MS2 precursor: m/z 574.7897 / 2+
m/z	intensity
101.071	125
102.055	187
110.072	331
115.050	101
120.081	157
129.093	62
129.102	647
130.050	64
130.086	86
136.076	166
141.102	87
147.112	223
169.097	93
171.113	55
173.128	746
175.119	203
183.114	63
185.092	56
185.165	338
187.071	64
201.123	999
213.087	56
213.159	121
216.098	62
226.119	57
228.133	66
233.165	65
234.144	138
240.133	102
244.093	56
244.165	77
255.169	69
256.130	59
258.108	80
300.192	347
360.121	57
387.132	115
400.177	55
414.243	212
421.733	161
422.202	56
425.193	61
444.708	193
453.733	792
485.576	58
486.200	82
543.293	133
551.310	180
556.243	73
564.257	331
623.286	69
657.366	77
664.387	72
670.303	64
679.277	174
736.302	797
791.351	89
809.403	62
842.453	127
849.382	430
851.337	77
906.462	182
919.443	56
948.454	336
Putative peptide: TVVIGN[+0.9840]GTAC[+57.0215]R
Estimated confidence: 99%
Modified residues: deamidation on N6 and carbamidomethylation on C10; Chemical formula: C46H81N15O17S; Calculated mass: 1147.5656 Da; Matched intensity: 39%; Backbone bonds with an ion: 6 of 10; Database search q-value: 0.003; Source protein: S1 RNA-binding domain-containing protein 1 (Srbd1, Q497V5); Position in protein: 587-597; Organism: Mus musculus; Order not shown by the fragments: T1-V2, G7-C10
Fragment ions: {"a2": 173.128, "y1": 175.119, "b2-H2O": 183.114, "b2": 201.123, "b3": 300.192, "y8++": 425.193, "y5": 564.257, "y6": 679.277, "y7": 736.302, "y8": 849.382, "y9": 948.454}

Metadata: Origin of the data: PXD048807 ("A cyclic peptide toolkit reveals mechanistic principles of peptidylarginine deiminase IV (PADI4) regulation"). The sample was prepared from Mus musculus. Recorded for this sample: strain: E14 mouse embryonic stem cells; material: cell lysate; genotype: stable expression of human PADI4; extract: cyclic peptide pull-down. For digestion, trypsin was used. Mass spectrometer: Q Exactive. Fragmentation method: HCD.